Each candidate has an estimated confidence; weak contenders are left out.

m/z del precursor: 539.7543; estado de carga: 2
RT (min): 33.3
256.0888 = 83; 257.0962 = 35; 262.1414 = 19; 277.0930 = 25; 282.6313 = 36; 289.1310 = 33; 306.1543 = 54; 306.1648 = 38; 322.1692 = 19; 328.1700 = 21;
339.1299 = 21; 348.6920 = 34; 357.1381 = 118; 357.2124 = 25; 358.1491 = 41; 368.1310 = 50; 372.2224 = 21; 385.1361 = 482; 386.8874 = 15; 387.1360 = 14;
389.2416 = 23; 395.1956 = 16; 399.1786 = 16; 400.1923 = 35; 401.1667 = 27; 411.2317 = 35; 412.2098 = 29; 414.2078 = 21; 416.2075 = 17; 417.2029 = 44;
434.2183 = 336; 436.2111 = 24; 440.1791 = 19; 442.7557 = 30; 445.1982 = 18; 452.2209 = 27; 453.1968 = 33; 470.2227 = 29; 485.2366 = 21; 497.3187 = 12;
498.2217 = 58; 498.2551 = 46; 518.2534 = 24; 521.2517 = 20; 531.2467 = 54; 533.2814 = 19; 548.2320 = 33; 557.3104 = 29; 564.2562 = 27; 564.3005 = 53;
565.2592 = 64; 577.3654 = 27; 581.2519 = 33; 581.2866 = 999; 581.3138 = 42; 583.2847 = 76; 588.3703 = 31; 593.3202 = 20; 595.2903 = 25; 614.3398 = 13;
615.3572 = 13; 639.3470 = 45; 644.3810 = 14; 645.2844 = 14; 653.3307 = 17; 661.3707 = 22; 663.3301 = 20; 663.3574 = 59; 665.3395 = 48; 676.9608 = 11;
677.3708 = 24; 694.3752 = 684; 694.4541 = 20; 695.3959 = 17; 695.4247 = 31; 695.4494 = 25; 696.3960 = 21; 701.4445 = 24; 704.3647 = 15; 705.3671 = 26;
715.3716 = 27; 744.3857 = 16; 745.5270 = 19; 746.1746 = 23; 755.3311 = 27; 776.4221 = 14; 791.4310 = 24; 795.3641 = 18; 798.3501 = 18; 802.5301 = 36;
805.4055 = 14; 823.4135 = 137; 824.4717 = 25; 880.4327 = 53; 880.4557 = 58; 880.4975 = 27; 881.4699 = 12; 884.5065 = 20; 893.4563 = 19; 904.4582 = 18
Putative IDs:
#1 TN[Ammonia-loss]GEIFQMR [75%]
#2 anything else [25%]
Assigned peaks:
256.0888: b3
282.6313: y4-NH3++
289.1310: y2-NH3
306.1543: y2
357.1381: a4
385.1361: b4
412.2098: y6++
416.2075: y3-H2O
434.2183: y3
470.2227: a5
498.2217: b5
531.2467: precursor-NH3++
564.2562: y4-NH3
581.2866: y4
645.2844: b6
694.3752: y5
755.3311: b7-H2O
805.4055: y6-H2O
823.4135: y6
880.4327: y7

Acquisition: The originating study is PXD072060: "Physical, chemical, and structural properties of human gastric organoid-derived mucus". Organisms in this study: Homo sapiens and Sus scrofa domesticus. The proteins were cleaved with trypsin. Analysis was carried out on Bruker Daltonics timsTOF series.